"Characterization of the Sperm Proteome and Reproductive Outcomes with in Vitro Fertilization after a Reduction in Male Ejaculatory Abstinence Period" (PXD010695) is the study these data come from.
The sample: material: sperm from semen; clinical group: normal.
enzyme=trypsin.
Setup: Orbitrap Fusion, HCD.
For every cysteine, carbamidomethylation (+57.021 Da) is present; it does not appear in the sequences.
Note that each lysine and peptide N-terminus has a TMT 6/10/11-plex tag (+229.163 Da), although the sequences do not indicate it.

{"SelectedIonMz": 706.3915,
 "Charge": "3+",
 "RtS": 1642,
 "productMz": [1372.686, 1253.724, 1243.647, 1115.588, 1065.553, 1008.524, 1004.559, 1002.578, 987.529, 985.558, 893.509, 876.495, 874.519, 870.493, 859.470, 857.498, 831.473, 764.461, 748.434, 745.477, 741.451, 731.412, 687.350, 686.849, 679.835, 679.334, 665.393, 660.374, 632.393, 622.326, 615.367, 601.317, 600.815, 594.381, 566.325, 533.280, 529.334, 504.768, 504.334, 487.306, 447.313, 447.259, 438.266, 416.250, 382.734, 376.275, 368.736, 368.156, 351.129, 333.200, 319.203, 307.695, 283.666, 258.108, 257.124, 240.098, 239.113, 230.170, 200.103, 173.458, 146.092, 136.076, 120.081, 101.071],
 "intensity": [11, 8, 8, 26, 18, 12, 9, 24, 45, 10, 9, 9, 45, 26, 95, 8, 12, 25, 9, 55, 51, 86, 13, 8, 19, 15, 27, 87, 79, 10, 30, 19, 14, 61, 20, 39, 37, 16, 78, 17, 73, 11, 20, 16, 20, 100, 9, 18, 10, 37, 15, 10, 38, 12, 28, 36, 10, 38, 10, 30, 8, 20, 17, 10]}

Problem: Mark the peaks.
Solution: y1 376.275, y2 504.334, y3 632.393, y4 745.477, y5 874.519, y6 1002.578, b1 416.250, b2 529.334, b3 660.374, b4 731.412, b5 859.470, b6 987.529, b7 1115.588, b8 1243.647, b9 1372.686, y2-NH3 487.306, y3-NH3 615.367, y5-NH3 857.498, y6-NH3 985.558, a5 831.473, internal AQ 200.103, internal QE-H2O 240.098, internal QQ 257.124, internal QE 258.108, Imm-Q 101.071, tag ion 230.170

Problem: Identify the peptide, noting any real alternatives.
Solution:
  WLMAQQQQELQQK, probability 99%

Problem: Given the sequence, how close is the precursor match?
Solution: Since the calculated m/z is 706.3908, the error works out to +1.0 ppm.

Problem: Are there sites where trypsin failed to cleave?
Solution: The peptide contains none.